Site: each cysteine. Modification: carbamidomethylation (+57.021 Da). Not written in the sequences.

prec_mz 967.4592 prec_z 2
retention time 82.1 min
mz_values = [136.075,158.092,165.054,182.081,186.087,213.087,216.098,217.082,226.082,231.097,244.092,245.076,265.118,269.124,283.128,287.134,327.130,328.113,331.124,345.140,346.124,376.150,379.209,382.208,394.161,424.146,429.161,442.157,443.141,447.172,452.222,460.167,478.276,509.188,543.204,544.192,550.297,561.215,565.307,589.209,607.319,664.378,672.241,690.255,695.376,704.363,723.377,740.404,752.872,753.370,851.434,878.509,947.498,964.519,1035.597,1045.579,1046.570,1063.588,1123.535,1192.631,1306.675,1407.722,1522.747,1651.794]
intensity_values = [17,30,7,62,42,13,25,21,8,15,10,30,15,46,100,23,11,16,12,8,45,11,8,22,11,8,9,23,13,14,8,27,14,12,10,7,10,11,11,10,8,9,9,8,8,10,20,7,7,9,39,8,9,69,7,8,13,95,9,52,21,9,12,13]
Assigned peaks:
136.08: Y immonium
158.09: a2
182.08: y1
186.09: b2
213.09: internal ET-H2O
216.10: internal NT
217.08: internal TD
226.08: internal EN-H2O
231.10: internal ET
244.09: internal EN
245.08: internal DE
265.12: y2-H2O
269.12: b3-H2O
283.13: y2
287.13: b3
327.13: internal ENT-H2O
328.11: internal TDE-H2O
331.12: internal NTD
345.14: internal ENT
346.12: internal TDE
379.21: internal HQL
382.21: b4-H2O
394.16: y3-H2O
447.17: internal TDET
452.22: internal SVHQ
460.17: internal ENTD
478.28: internal VHQL
509.19: y4-H2O
704.36: b13²⁺
723.38: b7
752.87: b14-H2O²⁺
753.37: b14-NH3²⁺
851.43: b8
947.50: b9-NH3
964.52: b9
1035.60: a10
1045.58: b10-H2O
1046.57: b10-NH3
1063.59: b10
1192.63: b11
1306.68: b12
1407.72: b13
1522.75: b14
1651.79: b15
Proposed peptide: NATLSVHQLVENTDETY, confident, 99%
Modified residues: none | Molecular formula: C82H128N22O32 | Intensity explained: 84% | Bond coverage: 12 of 16 | Observed mass: 1932.904 Da | Residues the ladder does not order: N1-A2, L4-H7

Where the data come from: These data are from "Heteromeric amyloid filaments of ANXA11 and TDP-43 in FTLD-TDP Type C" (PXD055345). Derived from Homo sapiens. Sample conditions: material: prefrontal cortex, sarkosyl-insoluble filament extract; clinical group: FTLD-TDP type C; extract: sarkosyl-insoluble, chymotrypsin digest; fraction: 2. Proteolysis was carried out with chymotrypsin. Peptides were fragmented with HCD and the spectra were recorded on Q Exactive Plus.